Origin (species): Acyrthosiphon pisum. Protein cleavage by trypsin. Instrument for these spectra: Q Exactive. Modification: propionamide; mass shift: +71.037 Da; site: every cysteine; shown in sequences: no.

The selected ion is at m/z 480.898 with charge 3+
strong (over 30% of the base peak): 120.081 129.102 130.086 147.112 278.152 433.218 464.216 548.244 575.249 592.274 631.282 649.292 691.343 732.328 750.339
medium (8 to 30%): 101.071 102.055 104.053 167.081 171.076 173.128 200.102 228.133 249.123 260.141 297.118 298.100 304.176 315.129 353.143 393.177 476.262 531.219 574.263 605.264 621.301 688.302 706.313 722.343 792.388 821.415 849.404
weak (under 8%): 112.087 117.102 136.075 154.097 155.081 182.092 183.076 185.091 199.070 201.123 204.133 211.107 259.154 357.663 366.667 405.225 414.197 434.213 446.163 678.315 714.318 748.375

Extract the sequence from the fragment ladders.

The precursor ion (m/z 480.898, charge 3+) has a neutral mass of 1439.672 Da.

y series, C-terminal residue first, counted from water plus a proton (19.018):
y1 147.112: +128.094 = K
y2 278.152: +131.040 = M
y3 393.177: +115.025 = D
y4 464.216: +71.039 = A
y5 592.274: +128.058 = Q
y6 691.343: +99.069 = V
y7 792.388: +101.045 = T
From the final y ion to the full peptide (MH+): 648.29 = a gap, left open

Reading the b ions from the N-terminus, with a proton (1.007) as the start:
b2 304.176: +303.169 = possibly F + R (order not shown)
b3 433.218: +129.042 = E
b4 548.244: +115.026 = D
b5 649.292: +101.048 = T
b6 750.339: +101.047 = T
b7 849.404: +99.065 = V

Combined: {303.169}EDTTVQADMK. These steps give only the mass of each gap.

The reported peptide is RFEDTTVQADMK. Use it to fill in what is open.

The gap of 303.169 is RF, calculated 303.170.
Peptide mass: 1439.671 Da (calculated).

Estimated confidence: almost certain
Assigned peaks:
147.11,y1
278.15,y2
393.18,y3
464.22,y4
592.27,y5
691.34,y6
792.39,y7
304.18,b2
433.22,b3
548.24,b4
649.29,b5
750.34,b6
849.40,b7
129.10,y1-H2O
130.09,y1-NH3
260.14,y2-H2O
574.26,y5-H2O
575.25,y5-NH3
531.22,b4-NH3
631.28,b5-H2O
732.33,b6-H2O
366.67,b6-H2O^2
405.23,a3
621.30,a5
722.34,a6
821.42,a7
173.13,internal TV-CO
200.10,internal QA
201.12,internal TV
228.13,internal VQ
315.13,internal QAD
414.20,internal VQAD
101.07,Q immonium
102.06,E immonium
104.05,M immonium
112.09,R-NH3 immonium
120.08,F immonium